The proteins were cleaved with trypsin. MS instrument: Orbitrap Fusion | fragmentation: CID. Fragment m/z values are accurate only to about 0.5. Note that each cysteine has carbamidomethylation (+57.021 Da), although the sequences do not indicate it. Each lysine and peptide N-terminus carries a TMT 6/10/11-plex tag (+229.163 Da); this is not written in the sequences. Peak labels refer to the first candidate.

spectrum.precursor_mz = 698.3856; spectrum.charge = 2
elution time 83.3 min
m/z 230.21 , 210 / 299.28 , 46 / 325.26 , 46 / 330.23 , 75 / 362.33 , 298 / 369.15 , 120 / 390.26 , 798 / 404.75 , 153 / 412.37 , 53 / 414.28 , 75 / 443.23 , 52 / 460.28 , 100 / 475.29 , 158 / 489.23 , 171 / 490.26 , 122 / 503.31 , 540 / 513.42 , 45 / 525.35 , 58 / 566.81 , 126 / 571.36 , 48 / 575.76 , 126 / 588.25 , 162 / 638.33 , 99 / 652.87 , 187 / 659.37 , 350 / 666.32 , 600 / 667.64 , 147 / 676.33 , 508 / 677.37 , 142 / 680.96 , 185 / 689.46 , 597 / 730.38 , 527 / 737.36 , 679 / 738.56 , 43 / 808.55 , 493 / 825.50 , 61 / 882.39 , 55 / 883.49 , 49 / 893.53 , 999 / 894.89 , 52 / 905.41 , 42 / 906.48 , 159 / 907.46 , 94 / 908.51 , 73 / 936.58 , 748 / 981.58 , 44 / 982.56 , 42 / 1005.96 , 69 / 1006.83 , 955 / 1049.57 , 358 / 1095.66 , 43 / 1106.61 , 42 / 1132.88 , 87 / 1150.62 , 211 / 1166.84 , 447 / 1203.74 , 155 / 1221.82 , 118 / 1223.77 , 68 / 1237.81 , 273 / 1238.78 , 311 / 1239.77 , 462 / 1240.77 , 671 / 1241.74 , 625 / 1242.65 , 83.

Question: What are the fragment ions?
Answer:
| m/z | ion |
|---|---|
| 893.53 | y8 |
| 390.26 | b1 |
| 936.58 | b6 |
| 737.36 | b4 |
| 666.32 | b3 |
| 689.46 | prec-H2O 2+ |
| 503.31 | b2 |
| 730.38 | y7 |
| 808.55 | b5 |
| 1049.57 | b7 |
| 659.37 | y6 |
| 362.33 | a1 |
| 1150.62 | b8 |
| 588.25 | y5 |
| 475.29 | a2 |
| 1203.74 | b9-H2O |
| 1221.82 | b9 |
| 460.28 | y4 |
| 638.33 | a3 |
| 443.23 | y4-NH3 |
| 571.36 | y5-NH3 |

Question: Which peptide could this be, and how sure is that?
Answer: CLYAAQLTAR (99%)

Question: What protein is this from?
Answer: Elongation factor 2 (PAPYR_8680, A0ABQ8UCI6), residues 772 to 781; number of other genes with the same peptide: 1.

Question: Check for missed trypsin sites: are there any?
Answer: No missed sites.